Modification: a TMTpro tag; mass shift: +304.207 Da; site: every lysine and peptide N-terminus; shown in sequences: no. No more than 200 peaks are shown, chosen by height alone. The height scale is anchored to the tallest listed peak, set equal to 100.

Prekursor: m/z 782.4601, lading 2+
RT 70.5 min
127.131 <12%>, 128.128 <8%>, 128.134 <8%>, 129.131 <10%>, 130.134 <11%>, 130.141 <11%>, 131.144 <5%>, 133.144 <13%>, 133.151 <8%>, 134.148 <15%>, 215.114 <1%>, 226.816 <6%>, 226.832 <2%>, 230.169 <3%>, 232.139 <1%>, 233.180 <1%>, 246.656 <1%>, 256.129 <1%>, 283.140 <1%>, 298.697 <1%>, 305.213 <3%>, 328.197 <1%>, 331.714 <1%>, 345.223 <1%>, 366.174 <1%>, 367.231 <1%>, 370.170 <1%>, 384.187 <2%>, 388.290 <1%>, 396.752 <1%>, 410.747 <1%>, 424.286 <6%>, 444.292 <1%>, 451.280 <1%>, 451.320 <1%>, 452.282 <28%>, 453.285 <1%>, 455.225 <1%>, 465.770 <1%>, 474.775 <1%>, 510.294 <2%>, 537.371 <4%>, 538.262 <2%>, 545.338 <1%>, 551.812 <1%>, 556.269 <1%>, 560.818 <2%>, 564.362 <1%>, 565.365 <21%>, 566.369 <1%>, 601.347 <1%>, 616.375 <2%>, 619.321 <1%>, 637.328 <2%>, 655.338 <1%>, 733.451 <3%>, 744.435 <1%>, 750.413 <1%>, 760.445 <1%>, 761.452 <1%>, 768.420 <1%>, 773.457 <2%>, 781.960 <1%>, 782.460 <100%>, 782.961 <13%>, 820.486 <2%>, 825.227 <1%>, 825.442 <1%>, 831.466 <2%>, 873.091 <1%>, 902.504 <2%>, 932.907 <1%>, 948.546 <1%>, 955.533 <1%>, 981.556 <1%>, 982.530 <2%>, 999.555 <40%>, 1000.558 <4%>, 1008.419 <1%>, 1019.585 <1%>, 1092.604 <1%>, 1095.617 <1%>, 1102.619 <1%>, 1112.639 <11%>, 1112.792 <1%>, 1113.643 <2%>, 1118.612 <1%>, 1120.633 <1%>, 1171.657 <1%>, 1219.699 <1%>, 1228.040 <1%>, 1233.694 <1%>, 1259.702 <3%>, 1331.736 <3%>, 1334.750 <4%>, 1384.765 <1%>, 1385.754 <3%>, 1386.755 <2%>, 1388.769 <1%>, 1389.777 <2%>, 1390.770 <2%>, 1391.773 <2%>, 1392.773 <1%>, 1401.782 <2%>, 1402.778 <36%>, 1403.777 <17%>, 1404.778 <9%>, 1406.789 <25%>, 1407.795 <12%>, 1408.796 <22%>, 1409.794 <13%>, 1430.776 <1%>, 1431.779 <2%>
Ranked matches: {"FIPASQATVLGR": "99%"}
Molecular formula: C65[13C]7H119N17[15N]2O19; Error: -3.1 ppm; Share of listed intensity explained: 64%; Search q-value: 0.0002; From protein: Membrane protein containing HD superfamily hydrolase domain (Bd1486, Q6MMY4); Position in protein: 218-229; Precursor neutral mass: 1562.906 Da
Ion assignments: reporter = 127.131 | reporter = 128.128 | reporter = 128.134 | reporter = 129.131 | reporter = 130.134 | reporter = 130.141 | reporter = 131.144 | reporter = 133.144 | reporter = 133.151 | reporter = 134.148 | y2-NH3+ = 215.114 | y2+ = 232.139 | internal-PAS = 256.129 | cleaved tag = 305.213 | y3-NH3+ = 328.197 | y3+ = 345.223 | internal-PASQ = 384.187 | a1+ = 424.286 | y4+ = 444.292 | b1+ = 452.282 | b1+ isotope = 453.285 | internal-PASQA = 455.225 | a2+ = 537.371 | y5+ = 545.338 | internal-PASQAT = 556.269 | b2+ = 565.365 | b2+ isotope = 566.369 | y6+ = 616.375 | b4+ = 733.451 | y7+ = 744.435 | parent-H2O++ = 773.457 | parent++ = 782.460 | parent++ isotope = 782.961 | b5+ = 820.486 | y8+ = 831.466 | y9+ = 902.504 | b6+ = 948.546 | y10-NH3+ = 982.530 | y10+ = 999.555 | y10+ isotope = 1000.558 | b7+ = 1019.585 | y11-NH3+ = 1095.617 | b8-H2O+ = 1102.619 | y11+ = 1112.639 | y11+ isotope = 1113.643 | b8+ = 1120.633 | b9+ = 1219.699

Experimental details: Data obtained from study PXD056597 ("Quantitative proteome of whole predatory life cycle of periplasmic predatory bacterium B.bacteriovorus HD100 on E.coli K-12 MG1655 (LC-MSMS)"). In terms of species, the sample is from Bdellovibrio bacteriovorus HD100. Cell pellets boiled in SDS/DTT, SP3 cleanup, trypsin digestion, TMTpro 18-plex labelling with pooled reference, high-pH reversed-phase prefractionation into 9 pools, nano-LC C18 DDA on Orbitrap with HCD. Experimental condition: strain: HD100 and K-12 MG1655; material: cell pellet; genotype: wild type; medium: Ca/HEPES buffer. Cleavage enzyme: trypsin. Measured on Orbitrap Fusion Lumos.